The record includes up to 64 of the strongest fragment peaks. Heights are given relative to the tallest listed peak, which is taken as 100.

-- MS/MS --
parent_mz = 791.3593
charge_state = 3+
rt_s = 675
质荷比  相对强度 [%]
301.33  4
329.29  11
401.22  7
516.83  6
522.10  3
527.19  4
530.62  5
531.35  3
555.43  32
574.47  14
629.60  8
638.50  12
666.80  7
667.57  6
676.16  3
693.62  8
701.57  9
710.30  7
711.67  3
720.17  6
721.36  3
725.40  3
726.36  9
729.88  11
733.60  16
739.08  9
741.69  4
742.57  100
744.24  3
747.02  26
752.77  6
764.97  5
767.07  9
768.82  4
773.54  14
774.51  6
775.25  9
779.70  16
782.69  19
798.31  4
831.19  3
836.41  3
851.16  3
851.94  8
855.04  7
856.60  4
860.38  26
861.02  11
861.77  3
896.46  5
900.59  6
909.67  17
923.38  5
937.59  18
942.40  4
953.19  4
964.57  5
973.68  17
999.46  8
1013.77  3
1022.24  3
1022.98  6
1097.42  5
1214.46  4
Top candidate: [+229.1629]-VPEPPSSHSQGSGPSSGS[+79.9663]PER (fairly high); else [+229.1629]-VPEPPSSHSQGSGPSS[+79.9663]GSPER (very low)
These differ only in where the modification sits.
Formula: C92[13C]4H152N28[15N]O39P
Theoretical neutral mass: 2371.0644 Da
Intensity explained: 42%
Backbone bonds with an ion: 9 of 20
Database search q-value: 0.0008
Residues the ladder does not order: P2-E3, P5-S6, H8-Q10, S12-G13, P14-S18, P19-R21
Marked peaks (first sequence): 555.43 = b3, 860.38 = y18-H3PO4++, 937.59 = b18-H3PO4++, 909.67 = y18++, 973.68 = y20-H3PO4++ or y19++, 574.47 = b9++ or y17+++, 638.50 = b10++, 861.02 = y17++, 729.88 = b13-H2O++, 329.29 = b1, 739.08 = b13++, 701.57 = b12-H2O++, 851.94 = y17-H2O++, 999.46 = y11-H3PO4, 401.22 = y3, 666.80 = b11++, 923.38 = b7, 896.46 = y8, 1097.42 = y11, 798.31 = y8-H3PO4, 768.82 = y15++, 1214.46 = y13-H3PO4, 527.19 = y5-H3PO4, 942.40 = y10-H3PO4, 301.33 = a1, 725.40 = y14++, 836.41 = b6

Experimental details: Species of origin: Homo sapiens. Proteins were digested with trypsin. Setup: Orbitrap Fusion Lumos, CID. Fragment masses are of low resolution, good to about 0.5 m/z.